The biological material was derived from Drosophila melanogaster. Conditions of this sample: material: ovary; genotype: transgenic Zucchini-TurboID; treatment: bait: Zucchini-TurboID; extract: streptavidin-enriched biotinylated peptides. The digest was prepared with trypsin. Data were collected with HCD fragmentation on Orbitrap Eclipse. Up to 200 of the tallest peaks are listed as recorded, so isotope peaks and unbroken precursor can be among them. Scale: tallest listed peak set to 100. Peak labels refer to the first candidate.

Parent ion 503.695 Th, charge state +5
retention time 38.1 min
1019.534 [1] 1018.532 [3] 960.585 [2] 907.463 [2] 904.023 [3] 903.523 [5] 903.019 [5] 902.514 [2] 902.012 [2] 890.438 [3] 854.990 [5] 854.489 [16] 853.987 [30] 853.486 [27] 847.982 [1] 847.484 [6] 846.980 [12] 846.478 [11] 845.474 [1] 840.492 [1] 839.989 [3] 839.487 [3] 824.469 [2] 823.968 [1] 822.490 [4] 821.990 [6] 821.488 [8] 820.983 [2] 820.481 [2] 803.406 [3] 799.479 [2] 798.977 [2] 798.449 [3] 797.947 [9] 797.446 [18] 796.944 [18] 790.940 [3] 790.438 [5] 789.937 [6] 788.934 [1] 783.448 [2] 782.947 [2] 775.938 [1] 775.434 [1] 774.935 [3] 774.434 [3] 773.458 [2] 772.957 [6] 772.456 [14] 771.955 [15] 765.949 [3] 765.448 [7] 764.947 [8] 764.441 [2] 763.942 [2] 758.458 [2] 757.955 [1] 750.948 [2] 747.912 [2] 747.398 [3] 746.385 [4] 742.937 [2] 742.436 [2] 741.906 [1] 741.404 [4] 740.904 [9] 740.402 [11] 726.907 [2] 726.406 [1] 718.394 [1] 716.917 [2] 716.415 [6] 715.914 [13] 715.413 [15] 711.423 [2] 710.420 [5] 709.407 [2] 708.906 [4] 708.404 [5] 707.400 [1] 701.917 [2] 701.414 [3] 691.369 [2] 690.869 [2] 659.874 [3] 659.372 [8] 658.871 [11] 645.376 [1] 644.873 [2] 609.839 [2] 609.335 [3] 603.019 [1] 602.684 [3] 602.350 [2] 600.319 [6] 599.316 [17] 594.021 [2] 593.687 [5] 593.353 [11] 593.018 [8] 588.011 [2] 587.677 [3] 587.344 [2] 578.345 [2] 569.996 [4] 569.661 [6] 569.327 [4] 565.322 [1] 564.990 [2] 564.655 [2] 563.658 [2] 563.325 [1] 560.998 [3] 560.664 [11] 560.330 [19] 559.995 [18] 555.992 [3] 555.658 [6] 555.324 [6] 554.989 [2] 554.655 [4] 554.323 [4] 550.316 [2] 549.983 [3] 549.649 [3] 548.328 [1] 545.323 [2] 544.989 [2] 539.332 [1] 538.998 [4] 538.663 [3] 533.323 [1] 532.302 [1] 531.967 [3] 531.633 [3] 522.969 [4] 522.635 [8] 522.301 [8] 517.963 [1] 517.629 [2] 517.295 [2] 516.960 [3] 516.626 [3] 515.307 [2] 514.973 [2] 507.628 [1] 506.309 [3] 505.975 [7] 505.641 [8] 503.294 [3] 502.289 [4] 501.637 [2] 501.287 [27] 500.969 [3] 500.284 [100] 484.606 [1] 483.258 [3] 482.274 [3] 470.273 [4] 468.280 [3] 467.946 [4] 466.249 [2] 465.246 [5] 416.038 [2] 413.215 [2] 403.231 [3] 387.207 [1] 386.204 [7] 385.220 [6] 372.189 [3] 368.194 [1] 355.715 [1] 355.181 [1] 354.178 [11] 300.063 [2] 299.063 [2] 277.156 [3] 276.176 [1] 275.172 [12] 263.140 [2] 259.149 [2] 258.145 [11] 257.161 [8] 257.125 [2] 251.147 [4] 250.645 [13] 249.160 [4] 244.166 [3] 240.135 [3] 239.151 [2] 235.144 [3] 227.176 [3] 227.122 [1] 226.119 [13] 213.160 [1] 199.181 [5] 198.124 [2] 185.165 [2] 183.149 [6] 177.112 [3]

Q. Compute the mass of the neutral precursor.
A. Take the m/z, subtract 1.00728, multiply what remains by 5, and you get 2513.439 Da.

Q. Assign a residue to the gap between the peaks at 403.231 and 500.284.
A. Here the gap is 97.053, a match for proline (P) with its residue mass of 97.053.

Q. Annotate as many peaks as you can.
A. [(275.172, "y2+ +QK"), (403.231, "y3+ +Q"), (500.284, "y4+ +P"), (250.645, "y4++"), (710.420, "y6+ +PI"), (355.715, "y6++"), (470.273, "b4+"), (599.316, "b5+ +E"), (746.385, "b6+ +F"), (803.406, "b7+ +G"), (890.438, "b8+ +S"), (1018.532, "b9+ +K"), (609.335, "b11++ +KA"), (658.871, "b12++ +V"), (715.413, "b13++ +I"), (771.955, "b14++ +I"), (514.973, "b14+++"), (853.486, "b15++ +Y"), (569.327, "b15+++"), (903.019, "b16++ +V"), (602.350, "b16+++"), (257.161, "y2-H2O+"), (258.145, "y2-NH3+"), (385.220, "y3-H2O+"), (386.204, "y3-NH3+"), (482.274, "y4-H2O+"), (483.258, "y4-NH3+"), (718.394, "a6+"), (185.165, "int VI-CO"), (198.124, "int PQ-CO"), (199.181, "int II-CO"), (213.160, "int VI"), (226.119, "int PQ"), (227.176, "int II"), (235.144, "int YV-CO"), (249.160, "int IY-CO"), (257.125, "int QQ"), (263.140, "int YV"), (277.156, "int IY"), (354.178, "int PQQ"), (227.122, "int PQ M+1"), (251.147, "y4++ M+1"), (259.149, "y2-NH3+ M+1"), (276.176, "y2+ M+1"), (355.181, "int PQQ M+1"), (387.207, "y3-NH3+ M+1"), (501.287, "y4+ M+1"), (502.289, "y4+ M+2"), (503.294, "y4+ M+3"), (515.307, "b14+++ M+1"), (569.661, "b15+++ M+1"), (569.996, "b15+++ M+2"), (600.319, "b5+ M+1"), (602.684, "b16+++ M+1"), (603.019, "b16+++ M+2"), (609.839, "b11++ M+1"), (659.372, "b12++ M+1"), (659.874, "b12++ M+2"), (711.423, "y6+ M+1"), (715.914, "b13++ M+1"), (716.415, "b13++ M+2"), (716.917, "b13++ M+3"), (772.456, "b14++ M+1"), (772.957, "b14++ M+2"), (773.458, "b14++ M+3"), (853.987, "b15++ M+1"), (854.489, "b15++ M+2"), (854.990, "b15++ M+3"), (903.523, "b16++ M+1"), (904.023, "b16++ M+2"), (1019.534, "b9+ M+1")]

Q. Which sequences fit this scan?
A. AREIEFGSKKAVIIYVPIPQQK
Assignment confidence: 99%

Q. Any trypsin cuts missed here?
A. After R2, K9 and K10; 3 in total.

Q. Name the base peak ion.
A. m/z 500.284 represents y4+, namely the last 4 residues (PQQK), charge 1+.

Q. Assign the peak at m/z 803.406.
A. The peak at m/z 803.406 comes from b7+, that is, the first 7 residues (AREIEFG), charge 1+.